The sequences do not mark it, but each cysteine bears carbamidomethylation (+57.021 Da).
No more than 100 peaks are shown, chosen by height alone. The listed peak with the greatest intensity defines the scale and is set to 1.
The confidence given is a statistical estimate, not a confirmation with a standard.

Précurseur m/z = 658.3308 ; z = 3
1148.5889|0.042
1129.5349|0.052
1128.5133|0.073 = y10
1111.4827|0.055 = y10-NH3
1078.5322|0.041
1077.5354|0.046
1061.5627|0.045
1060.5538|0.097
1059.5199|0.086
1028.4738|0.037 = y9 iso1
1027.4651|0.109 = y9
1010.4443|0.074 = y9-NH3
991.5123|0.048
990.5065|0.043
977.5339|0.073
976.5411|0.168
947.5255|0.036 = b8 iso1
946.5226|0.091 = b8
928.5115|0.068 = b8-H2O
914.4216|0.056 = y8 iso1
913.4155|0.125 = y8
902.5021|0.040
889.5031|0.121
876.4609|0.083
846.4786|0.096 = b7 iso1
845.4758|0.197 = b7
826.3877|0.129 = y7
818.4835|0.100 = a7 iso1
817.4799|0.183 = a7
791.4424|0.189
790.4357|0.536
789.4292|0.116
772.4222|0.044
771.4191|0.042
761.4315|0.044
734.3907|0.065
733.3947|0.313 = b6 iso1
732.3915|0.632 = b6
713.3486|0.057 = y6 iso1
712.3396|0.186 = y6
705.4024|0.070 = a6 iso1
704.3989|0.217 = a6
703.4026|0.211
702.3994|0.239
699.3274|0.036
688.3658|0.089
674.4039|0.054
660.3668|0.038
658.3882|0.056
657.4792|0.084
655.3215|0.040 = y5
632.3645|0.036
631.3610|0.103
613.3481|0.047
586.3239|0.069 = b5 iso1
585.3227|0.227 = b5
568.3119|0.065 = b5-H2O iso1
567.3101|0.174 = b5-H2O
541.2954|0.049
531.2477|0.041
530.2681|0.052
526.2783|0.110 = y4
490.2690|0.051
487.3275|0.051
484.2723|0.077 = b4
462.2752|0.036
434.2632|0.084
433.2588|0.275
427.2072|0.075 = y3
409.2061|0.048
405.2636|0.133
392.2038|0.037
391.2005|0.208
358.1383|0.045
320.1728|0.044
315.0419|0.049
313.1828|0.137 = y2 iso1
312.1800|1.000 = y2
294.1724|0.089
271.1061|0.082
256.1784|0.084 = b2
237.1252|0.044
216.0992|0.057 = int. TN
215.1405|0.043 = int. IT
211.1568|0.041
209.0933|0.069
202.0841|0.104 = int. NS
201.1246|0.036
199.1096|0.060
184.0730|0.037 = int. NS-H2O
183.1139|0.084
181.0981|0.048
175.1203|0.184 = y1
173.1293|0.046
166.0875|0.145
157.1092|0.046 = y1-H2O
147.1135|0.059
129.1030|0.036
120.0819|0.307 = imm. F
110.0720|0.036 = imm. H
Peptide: RVPMTFITNSNGEVDHR [near certain]
Chemical formula: C83H133N27O27S | Precursor mass error: +6.1 ppm | Explained intensity: 53% | Bonds covered: 14 of 16 | Taxon: Homo sapiens

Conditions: Sample species: Homo sapiens. Precursors were fragmented using HCD.